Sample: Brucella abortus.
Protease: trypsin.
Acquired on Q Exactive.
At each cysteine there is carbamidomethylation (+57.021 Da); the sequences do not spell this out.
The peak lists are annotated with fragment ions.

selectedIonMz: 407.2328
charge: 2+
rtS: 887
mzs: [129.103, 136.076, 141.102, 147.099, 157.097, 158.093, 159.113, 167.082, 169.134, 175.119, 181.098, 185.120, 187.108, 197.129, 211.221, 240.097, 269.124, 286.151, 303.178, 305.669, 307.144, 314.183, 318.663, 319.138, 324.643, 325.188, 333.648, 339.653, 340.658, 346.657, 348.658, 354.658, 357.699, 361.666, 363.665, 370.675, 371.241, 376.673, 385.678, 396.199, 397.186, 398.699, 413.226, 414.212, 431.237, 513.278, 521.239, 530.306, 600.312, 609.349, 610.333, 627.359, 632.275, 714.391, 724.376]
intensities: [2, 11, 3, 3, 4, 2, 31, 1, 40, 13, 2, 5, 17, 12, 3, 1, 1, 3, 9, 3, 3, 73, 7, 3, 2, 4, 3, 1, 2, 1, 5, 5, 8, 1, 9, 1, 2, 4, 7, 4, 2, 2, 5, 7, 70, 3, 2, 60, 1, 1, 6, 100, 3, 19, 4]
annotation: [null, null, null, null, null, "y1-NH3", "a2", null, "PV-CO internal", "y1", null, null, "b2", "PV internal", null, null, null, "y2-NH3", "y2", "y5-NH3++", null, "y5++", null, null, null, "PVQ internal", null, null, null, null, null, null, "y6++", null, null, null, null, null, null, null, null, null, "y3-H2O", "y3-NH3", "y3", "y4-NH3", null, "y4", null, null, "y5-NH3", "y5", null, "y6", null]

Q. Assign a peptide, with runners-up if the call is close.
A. VSPVQQR
Confidence in the match: 99%
Close rivals: none in contention

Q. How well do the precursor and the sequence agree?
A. Calculated m/z 407.2325 implies an error of +0.7 ppm.

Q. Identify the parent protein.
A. Threonine synthase (thrC, Q57EN7), residues 169 to 175.

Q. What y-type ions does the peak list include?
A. y1, y2, y3, y4, y5 and y6.

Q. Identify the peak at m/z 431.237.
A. The peak at m/z 431.237 comes from y3, that is, the last 3 residues (QQR), charge 1+.